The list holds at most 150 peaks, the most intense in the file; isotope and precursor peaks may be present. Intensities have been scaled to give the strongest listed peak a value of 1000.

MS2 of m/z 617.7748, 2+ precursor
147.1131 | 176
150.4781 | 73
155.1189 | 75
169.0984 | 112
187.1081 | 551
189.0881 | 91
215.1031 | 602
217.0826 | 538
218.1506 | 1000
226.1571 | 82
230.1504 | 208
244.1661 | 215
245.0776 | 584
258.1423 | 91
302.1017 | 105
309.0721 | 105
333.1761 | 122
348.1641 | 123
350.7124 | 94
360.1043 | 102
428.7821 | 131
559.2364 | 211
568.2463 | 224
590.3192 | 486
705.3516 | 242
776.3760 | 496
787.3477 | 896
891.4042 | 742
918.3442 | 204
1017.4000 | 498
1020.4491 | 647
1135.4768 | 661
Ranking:
  VDEDADEKDAK (99%)
Modified residues: none | Elemental formula: C49H79N13O24 | Theoretical neutral mass: 1233.5361 Da | Error: -0.8 ppm | Matched intensity: 75% | Backbone bonds with an ion: 9 of 10 | Neutral mass: 1233.535 Da
Peak assignments: 147.1131 y1; 187.1081 a2; 215.1031 b2; 217.0826 int(DE-CO); 218.1506 y2; 245.0776 int(DE); 333.1761 y3; 360.1043 int(DED); 559.2364 y10-H2O^2; 568.2463 y10^2; 590.3192 y5; 705.3516 y6; 776.3760 y7; 891.4042 y8; 1017.4000 b9; 1020.4491 y9; 1135.4768 y10

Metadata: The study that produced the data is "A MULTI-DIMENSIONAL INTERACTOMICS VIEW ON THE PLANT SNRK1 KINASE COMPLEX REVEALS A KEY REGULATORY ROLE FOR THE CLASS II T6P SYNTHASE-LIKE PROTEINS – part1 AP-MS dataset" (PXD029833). The sample under study is from Arabidopsis thaliana. Cleaved with trypsin.